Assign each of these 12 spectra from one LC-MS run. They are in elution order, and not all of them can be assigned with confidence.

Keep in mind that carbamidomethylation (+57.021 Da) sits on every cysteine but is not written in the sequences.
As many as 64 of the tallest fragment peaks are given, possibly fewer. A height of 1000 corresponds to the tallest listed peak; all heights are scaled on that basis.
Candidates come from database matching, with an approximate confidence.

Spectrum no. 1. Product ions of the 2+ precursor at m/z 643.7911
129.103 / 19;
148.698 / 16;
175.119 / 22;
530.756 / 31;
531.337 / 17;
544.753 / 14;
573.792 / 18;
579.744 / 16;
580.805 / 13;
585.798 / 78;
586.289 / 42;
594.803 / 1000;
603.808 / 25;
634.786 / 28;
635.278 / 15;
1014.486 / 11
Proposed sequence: KS[Phospho]ESEDSIRR
Estimated confidence: 0.45
Competing matches: KSES[Phospho]EDSIRR (confidence 0.40); none of these (confidence 0.15)
These differ only in where the modification sits.
Neutral mass: 1285.568 Da
Marked peaks (first sequence):
| m/z | ion |
|---|---|
| 594.803 | prec-H3PO4++ |
| 530.756 | y9-H3PO4++ |
| 634.786 | prec-H2O++ |
| 175.119 | y1 |
| 531.337 | y4 |
| 579.744 | y9++ |
| 635.278 | prec-NH3++ |
| 1014.486 | b9-H3PO4 |

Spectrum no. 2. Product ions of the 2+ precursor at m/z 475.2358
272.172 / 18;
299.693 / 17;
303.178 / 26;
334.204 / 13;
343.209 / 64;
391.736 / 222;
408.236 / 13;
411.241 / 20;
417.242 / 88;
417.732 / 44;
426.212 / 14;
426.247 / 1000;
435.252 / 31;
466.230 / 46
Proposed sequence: S[Phospho]PSGLRPR
Estimated confidence: 0.98
Modifications: phosphorylation on S1
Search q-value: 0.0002
Neutral mass: 948.457 Da
Marked peaks:
| m/z | ion |
|---|---|
| 426.247 | prec-H3PO4++ |
| 391.736 | y7++ |
| 343.209 | y6++ |
| 466.230 | prec-H2O++ |
| 411.241 | y3-NH3 |
| 272.172 | y2 |
| 299.693 | y5++ |
| 334.204 | y6-H2O++ |

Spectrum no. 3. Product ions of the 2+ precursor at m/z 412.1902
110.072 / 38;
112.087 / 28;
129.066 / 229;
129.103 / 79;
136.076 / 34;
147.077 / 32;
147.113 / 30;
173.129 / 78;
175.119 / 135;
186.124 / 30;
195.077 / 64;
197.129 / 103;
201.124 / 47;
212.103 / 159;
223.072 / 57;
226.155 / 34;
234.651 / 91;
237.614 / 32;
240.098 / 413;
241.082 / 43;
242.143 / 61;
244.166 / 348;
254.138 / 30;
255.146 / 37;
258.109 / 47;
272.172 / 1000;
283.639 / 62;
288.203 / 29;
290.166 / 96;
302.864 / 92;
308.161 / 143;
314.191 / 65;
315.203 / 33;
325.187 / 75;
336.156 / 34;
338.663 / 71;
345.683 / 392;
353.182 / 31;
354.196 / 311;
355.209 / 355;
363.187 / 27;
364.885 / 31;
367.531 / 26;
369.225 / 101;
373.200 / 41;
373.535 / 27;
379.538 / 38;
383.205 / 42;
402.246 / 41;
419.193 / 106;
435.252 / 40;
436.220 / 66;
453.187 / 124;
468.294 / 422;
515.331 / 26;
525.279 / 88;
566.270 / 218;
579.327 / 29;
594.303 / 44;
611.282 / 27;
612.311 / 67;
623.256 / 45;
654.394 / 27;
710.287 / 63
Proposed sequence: LSS[Phospho]SPPR
Estimated confidence: 0.70
Competing matches: LSSS[Phospho]PPR (confidence 0.25)
These differ only in where the modification sits.
Neutral mass: 822.366 Da
Marked peaks (first sequence):
| m/z | ion |
|---|---|
| 272.172 | y2 |
| 175.119 | y1 |
| 369.225 | y3 |
| 525.279 | y5-H3PO4 |
| 173.129 | a2 |
| 612.311 | y6-H3PO4 |
| 710.287 | y6 |
| 201.124 | b2 |
| 623.256 | y5 |
| 255.146 | y2-NH3 |
| 112.087 | R-NH3 immonium |

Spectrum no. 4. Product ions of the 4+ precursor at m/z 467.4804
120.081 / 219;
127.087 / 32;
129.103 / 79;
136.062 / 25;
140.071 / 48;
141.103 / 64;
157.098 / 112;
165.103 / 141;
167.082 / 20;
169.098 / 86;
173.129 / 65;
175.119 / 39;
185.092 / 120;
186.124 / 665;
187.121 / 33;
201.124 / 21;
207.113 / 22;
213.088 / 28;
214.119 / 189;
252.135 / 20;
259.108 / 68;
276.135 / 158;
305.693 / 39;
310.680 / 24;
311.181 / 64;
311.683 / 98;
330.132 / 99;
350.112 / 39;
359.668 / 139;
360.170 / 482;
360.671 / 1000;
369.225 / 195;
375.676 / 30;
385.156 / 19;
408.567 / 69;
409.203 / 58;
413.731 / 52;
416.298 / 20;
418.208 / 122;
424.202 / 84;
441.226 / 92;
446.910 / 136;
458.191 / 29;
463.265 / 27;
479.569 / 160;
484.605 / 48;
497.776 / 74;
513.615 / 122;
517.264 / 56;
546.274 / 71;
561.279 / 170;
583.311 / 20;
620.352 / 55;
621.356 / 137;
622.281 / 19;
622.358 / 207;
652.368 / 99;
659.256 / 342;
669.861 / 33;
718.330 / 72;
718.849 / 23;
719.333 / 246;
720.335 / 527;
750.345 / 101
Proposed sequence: ETSLDTKS[Phospho]VSEGHLKR
Estimated confidence: 0.80
Competing matches: none of these (confidence 0.20)
Neutral mass: 1865.892 Da
Marked peaks:
| m/z | ion |
|---|---|
| 479.569 | y12+++ |
| 441.226 | y11+++ |
| 497.776 | y9-H3PO4++ |
| 546.274 | y14+++ |
| 517.264 | y13+++ |
| 413.731 | y7++ |
| 305.693 | y5++ |
| 175.119 | y1 |
| 669.861 | y12-H3PO4++ |
| 213.088 | b2-H2O |
| 463.265 | y8++ |
| 718.849 | y12++ |
| 416.298 | y3 |

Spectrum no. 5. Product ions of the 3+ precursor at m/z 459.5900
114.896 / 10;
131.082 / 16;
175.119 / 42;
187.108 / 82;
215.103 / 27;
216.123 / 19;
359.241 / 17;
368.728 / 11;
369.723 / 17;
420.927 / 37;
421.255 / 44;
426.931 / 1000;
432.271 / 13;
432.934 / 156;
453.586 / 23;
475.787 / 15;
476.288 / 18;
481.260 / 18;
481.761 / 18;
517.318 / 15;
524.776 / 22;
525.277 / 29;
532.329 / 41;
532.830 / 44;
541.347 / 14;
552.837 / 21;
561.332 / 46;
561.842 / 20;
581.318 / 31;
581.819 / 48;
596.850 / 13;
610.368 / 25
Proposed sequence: RLGPGTRLS[Phospho]LAR
Estimated confidence: 0.85
Competing matches: none of these (confidence 0.15)
Modifications: phosphorylation on S9
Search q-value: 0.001
Neutral mass: 1375.748 Da
Marked peaks:
| m/z | ion |
|---|---|
| 426.931 | prec-H3PO4+++ |
| 175.119 | y1 |
| 453.586 | prec-H2O+++ |
| 552.837 | b11-H3PO4++ |
| 561.842 | y11-H3PO4++ |
| 369.723 | b7++ |
| 359.241 | y3 |
| 517.318 | b10-H3PO4++ |
| 541.347 | y5-H3PO4 |

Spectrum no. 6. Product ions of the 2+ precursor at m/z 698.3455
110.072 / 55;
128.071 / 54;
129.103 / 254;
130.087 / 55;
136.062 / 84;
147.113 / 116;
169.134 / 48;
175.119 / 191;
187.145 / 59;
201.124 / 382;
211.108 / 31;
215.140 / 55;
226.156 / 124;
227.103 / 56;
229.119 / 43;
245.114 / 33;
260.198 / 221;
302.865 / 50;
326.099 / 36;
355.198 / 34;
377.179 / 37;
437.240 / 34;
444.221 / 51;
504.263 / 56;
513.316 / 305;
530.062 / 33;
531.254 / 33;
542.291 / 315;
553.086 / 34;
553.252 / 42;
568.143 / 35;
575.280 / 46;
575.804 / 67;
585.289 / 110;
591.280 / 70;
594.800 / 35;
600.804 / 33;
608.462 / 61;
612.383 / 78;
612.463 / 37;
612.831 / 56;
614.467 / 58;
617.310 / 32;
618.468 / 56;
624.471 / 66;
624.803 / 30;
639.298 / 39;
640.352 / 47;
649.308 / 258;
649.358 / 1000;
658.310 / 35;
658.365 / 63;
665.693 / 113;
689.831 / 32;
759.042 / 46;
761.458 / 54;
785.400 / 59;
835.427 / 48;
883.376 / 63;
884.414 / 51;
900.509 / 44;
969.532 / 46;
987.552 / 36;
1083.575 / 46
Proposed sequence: TLNS[Phospho]CKVPQIR
Estimated confidence: 0.99
Modifications: phosphorylation on S4
Neutral mass: 1394.676 Da
Marked peaks:
| m/z | ion |
|---|---|
| 649.358 | prec-H3PO4++ |
| 542.291 | y9-H3PO4++ |
| 513.316 | y4 |
| 175.119 | y1 |
| 612.383 | y5 |
| 591.280 | y9++ |
| 883.376 | b7 |
| 785.400 | b7-H3PO4 |
| 187.145 | a2 |
| 215.140 | b2 |
| 1083.575 | y9-H3PO4 |
| 969.532 | y8-H3PO4 |
| 900.509 | y7 |
| 689.831 | prec-NH3++ |

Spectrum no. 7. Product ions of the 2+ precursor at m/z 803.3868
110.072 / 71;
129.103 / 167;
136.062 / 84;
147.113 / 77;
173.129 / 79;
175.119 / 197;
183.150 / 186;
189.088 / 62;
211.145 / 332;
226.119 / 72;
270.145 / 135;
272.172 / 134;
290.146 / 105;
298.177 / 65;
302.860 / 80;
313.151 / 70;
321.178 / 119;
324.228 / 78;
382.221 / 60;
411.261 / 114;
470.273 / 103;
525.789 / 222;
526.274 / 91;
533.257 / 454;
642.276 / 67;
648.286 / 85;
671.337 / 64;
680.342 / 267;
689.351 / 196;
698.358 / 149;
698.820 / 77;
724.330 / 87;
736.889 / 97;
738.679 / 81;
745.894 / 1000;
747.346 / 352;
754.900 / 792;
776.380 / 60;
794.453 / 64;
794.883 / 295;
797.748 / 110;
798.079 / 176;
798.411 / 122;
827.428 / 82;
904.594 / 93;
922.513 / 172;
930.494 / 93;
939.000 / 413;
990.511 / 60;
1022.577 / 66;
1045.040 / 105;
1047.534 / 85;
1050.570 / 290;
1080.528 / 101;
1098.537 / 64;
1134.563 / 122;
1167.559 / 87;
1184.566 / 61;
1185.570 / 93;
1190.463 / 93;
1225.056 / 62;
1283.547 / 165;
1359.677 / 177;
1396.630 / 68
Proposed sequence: LPISSSTS[Phospho]NLHVDR
Estimated confidence: 0.30
Competing matches: LPISSS[Phospho]TSNLHVDR (confidence 0.25); LPISS[Phospho]STSNLHVDR (confidence 0.20); LPISSST[Phospho]SNLHVDR (confidence 0.15); none of these (confidence 0.10)
These differ only in where the modification sits.
Neutral mass: 1604.759 Da
Marked peaks (first sequence):
| m/z | ion |
|---|---|
| 211.145 | b2 |
| 175.119 | y1 |
| 183.150 | a2 |
| 411.261 | b4 |
| 290.146 | y2 |
| 526.274 | y4 |
| 324.228 | b3 |
| 110.072 | H immonium |
| 1184.566 | y11-H3PO4 |

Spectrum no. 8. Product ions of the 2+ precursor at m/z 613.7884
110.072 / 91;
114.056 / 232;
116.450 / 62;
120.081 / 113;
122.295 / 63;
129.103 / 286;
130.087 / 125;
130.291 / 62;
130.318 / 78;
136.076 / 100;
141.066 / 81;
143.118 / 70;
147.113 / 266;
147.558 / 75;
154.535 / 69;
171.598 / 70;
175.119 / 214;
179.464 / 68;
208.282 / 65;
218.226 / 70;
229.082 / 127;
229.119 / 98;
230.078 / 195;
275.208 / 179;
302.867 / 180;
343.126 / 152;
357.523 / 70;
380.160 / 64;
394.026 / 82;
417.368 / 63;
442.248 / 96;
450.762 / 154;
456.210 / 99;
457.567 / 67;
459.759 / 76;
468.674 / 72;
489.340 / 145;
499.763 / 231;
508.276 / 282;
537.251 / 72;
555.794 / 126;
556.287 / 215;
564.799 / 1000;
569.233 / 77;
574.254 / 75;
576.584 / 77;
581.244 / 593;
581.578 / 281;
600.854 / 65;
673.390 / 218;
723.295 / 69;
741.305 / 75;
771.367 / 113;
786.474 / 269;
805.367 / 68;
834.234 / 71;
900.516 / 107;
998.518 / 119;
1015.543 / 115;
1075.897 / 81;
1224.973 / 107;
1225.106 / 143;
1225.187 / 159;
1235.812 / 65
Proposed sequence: [Acetyl]-ADNLS[Phospho]DTLKK
Estimated confidence: 0.95
Modifications: acetylation on the N-terminus and phosphorylation on S5
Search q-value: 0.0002
Neutral mass: 1225.562 Da
Marked peaks:
| m/z | ion |
|---|---|
| 564.799 | prec-H3PO4++ |
| 129.103 | y1-H2O |
| 508.276 | y9-H3PO4++ |
| 786.474 | y7-H3PO4 |
| 147.113 | y1 |
| 114.056 | b1 |
| 673.390 | y6-H3PO4 |
| 230.078 | int DN |
| 275.208 | y2 |
| 450.762 | y8-H3PO4++ |
| 343.126 | b3 |
| 489.340 | y4 |
| 229.082 | b2 |
| 130.087 | y1-NH3 |
| 1015.543 | y9-H3PO4 |
| 771.367 | y6 |
| 900.516 | y8-H3PO4 |
| 456.210 | b4 |
| 741.305 | b7-H3PO4 |

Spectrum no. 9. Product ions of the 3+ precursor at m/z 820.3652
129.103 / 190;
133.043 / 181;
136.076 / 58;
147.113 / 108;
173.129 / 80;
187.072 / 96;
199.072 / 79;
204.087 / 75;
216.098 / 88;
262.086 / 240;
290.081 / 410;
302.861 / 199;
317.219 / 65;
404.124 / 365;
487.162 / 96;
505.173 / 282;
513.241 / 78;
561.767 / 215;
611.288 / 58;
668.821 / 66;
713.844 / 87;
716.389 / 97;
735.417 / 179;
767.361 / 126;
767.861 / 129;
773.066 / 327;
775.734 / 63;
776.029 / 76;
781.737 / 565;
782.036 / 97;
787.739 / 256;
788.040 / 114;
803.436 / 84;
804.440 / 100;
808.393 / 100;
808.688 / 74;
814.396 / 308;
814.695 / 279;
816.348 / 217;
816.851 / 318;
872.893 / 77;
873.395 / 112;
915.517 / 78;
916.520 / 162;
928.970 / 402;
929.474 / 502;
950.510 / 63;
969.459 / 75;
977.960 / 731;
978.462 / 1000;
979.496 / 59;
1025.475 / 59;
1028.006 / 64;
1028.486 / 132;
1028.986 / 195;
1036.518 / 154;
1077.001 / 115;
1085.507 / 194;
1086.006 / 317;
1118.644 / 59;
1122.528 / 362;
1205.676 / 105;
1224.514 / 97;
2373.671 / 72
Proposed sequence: CENTPLIGRES[Phospho]PPPSYTSSMR
Estimated confidence: 0.90
Modifications: phosphorylation on S11
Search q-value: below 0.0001
Neutral mass: 2458.074 Da
Marked peaks:
| m/z | ion |
|---|---|
| 978.462 | y17++ isotope |
| 977.960 | y17++ |
| 929.474 | y17-H3PO4++ isotope |
| 290.081 | b2 |
| 928.970 | y17-H3PO4++ |
| 404.124 | b3 |
| 1122.528 | y10 |
| 816.851 | y14++ isotope |
| 1086.006 | y19++ isotope |
| 505.173 | b4 |
| 814.695 | prec-NH3+++ |
| 262.086 | a2 |
| 816.348 | y14++ |
| 561.767 | y10++ |
| 1028.986 | y18++ isotope |
| 1085.507 | y19++ |
| 133.043 | a1 |
| 1036.518 | y19-H3PO4++ |
| 1028.486 | y18++ |
| 767.861 | y14-H3PO4++ isotope |
| 767.361 | y14-H3PO4++ |
| 1077.001 | y19-NH3++ |
| 873.395 | y15++ isotope |
| 487.162 | b4-H2O |
| 216.098 | int NT |
| 513.241 | y9++ |
| 872.893 | y15++ |
| 668.821 | b12-H3PO4++ |
| 979.496 | y18-H3PO4++ |
| 1025.475 | y9 |
| 136.076 | Y immonium |

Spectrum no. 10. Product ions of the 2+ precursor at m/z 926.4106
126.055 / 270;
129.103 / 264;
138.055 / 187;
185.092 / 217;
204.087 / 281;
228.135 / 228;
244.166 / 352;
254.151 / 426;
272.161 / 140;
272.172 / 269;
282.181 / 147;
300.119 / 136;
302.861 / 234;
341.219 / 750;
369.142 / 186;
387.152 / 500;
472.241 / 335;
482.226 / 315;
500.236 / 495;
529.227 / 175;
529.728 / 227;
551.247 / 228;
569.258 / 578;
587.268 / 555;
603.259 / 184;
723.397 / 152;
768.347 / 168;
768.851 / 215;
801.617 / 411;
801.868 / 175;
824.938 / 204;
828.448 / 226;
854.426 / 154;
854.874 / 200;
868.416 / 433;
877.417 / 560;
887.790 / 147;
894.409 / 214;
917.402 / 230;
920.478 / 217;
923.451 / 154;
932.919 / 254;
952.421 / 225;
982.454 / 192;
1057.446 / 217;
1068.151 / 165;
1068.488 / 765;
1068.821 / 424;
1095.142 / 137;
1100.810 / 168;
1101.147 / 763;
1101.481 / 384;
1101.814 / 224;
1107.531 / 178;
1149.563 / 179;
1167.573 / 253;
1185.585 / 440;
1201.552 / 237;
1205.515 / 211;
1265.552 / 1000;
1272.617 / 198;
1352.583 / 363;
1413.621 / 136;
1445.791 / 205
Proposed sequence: SPSDLSPESPM[Oxidation]LSS[Phospho]PPK
Estimated confidence: 0.70
Competing matches: SPSDLSPESPM[Oxidation]LS[Phospho]SPPK (confidence 0.15); none of these (confidence 0.15)
These differ only in where the modification sits.
Neutral mass: 1850.807 Da
Marked peaks (first sequence):
| m/z | ion |
|---|---|
| 1265.552 | y11 |
| 341.219 | y3 |
| 569.258 | b6-H2O |
| 877.417 | prec-H3PO4++ |
| 587.268 | b6 |
| 387.152 | b4 |
| 500.236 | b5 |
| 1352.583 | y12 |
| 244.166 | y2 |
| 472.241 | a5 |
| 482.226 | b5-H2O |
| 129.103 | y1-H2O |
| 1167.573 | y11-H3PO4 |
| 1201.552 | y11-CH4SO |
| 917.402 | prec-H2O++ |
| 952.421 | y8 |
| 185.092 | b2 |
| 894.409 | prec-CH4SO++ |
| 369.142 | b4-H2O |
| 300.119 | int PSD |
| 1413.621 | b14-H3PO4 |

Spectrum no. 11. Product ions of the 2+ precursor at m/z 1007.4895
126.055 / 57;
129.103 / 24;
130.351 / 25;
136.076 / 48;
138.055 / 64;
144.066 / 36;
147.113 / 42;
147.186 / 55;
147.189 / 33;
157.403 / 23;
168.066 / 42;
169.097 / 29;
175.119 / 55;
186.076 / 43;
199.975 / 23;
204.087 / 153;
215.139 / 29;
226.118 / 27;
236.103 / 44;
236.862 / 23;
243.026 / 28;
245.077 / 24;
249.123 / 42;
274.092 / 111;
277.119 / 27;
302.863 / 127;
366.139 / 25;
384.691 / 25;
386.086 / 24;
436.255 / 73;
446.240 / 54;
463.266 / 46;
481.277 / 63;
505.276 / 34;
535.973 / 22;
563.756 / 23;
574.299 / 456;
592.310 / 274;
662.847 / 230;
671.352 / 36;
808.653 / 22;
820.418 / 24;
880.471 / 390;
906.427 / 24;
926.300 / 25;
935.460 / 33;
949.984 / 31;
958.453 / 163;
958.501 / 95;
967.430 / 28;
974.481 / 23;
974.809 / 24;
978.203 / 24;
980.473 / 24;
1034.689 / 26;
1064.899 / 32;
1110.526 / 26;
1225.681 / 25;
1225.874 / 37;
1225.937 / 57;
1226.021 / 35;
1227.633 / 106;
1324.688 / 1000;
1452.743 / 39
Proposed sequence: S[Phospho]SPPLQPPPVNSLTTENR
Estimated confidence: 0.65
Competing matches: SS[Phospho]PPLQPPPVNSLTTENR (confidence 0.20)
These differ only in where the modification sits.
Neutral mass: 2012.964 Da
Marked peaks (first sequence):
| m/z | ion |
|---|---|
| 1324.688 | y12 |
| 880.471 | y16++ |
| 592.310 | b6-H3PO4 |
| 662.847 | y12++ |
| 1227.633 | y11 |
| 958.501 | prec-H3PO4++ |
| 436.255 | int PPLQ |
| 175.119 | y1 |
| 1452.743 | y13 |
| 505.276 | int PPPVN |
| 215.139 | int LT |
| 226.118 | int QP |
| 820.418 | y7 |

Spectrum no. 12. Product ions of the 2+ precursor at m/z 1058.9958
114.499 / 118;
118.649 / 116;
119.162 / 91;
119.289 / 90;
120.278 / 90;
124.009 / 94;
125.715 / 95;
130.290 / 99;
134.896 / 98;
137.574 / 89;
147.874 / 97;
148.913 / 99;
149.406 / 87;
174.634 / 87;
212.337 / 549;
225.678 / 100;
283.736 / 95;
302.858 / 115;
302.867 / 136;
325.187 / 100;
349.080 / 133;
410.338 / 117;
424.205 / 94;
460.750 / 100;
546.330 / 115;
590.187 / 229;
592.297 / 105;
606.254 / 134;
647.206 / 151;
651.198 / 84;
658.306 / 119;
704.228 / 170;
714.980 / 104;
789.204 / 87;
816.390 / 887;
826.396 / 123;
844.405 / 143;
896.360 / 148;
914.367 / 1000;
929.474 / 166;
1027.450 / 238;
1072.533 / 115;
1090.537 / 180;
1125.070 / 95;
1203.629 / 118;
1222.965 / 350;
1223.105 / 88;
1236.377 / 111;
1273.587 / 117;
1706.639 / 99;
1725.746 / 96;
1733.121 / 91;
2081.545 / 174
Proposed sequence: LGSGDDISVFVIPLGGPGSYS[Phospho]
Estimated confidence: 0.85
Competing matches: none of these (confidence 0.15)
Modifications: phosphorylation on S21
Neutral mass: 2115.977 Da
Marked peaks:
| m/z | ion |
|---|---|
| 914.367 | y9 |
| 816.390 | y9-H3PO4 |
| 1027.450 | y10 |
| 590.187 | y5 |
| 1090.537 | b11 |
| 704.228 | y7 |
| 929.474 | y10-H3PO4 |
| 647.206 | y6 |
| 896.360 | y9-H2O |
| 844.405 | b9 |
| 606.254 | y7-H3PO4 |
| 349.080 | y2 |
| 826.396 | b9-H2O |
| 658.306 | b7 |
| 1203.629 | b12 |
| 1273.587 | y12 |
| 1072.533 | b11-H2O |
| 325.187 | int PLGG |

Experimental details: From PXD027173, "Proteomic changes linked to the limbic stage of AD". Biological source: Homo sapiens. Experimental condition: material: brain tissue, entorhinal cortex; clinical group: Alzheimer's disease (Braak stage III-IV); extract: Fe(III)-IMAC phosphopeptide enrichment. The digest was prepared with trypsin. Instrument = Q Exactive HF; fragmentation = HCD.